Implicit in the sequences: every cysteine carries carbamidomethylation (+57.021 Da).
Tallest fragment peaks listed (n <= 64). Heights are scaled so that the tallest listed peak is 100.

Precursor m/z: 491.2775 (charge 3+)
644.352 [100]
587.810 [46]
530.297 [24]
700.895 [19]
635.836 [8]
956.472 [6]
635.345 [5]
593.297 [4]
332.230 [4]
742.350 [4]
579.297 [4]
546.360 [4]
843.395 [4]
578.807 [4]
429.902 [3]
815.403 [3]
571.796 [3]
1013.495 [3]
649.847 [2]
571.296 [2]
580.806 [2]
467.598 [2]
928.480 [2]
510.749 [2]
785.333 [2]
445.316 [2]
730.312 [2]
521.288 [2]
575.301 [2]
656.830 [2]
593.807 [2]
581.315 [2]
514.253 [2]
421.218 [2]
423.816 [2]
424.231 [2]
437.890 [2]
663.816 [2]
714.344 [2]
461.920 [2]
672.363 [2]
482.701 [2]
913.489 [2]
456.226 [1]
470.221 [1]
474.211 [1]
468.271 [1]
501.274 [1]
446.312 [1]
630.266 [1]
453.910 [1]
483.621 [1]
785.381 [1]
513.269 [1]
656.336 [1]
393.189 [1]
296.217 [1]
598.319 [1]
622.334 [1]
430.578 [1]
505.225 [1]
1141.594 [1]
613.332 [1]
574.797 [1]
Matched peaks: {"332.230": "y3", "429.902": "y11^3+", "445.316": "y4", "467.598": "y12^3+", "521.288": "y9-18^2+", "530.297": "y9^2+", "546.360": "y5", "578.807": "y10-18^2+", "579.297": "y10-17^2+", "587.810": "y10^2+", "635.345": "y11-18^2+", "635.836": "y11-17^2+", "644.352": "y11^2+", "700.895": "y12^2+"}
Putative IDs:
1. ALIDNRNETIGKK - 0.99
Calculated monoisotopic mass: 1470.8154 Da | Mass error: -3.2 ppm | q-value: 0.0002 | Precursor neutral mass: 1470.811 Da | Order not shown by the fragments: N5-E8, G11-K13

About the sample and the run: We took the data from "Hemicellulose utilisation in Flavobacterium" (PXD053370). Sample species: Flavobacterium sp. F52. Sample details: strain: DSM2064 (UW101); material: whole cells; medium: minimal A medium with xyloglucan. The protease used was trypsin. Acquired on Orbitrap Fusion.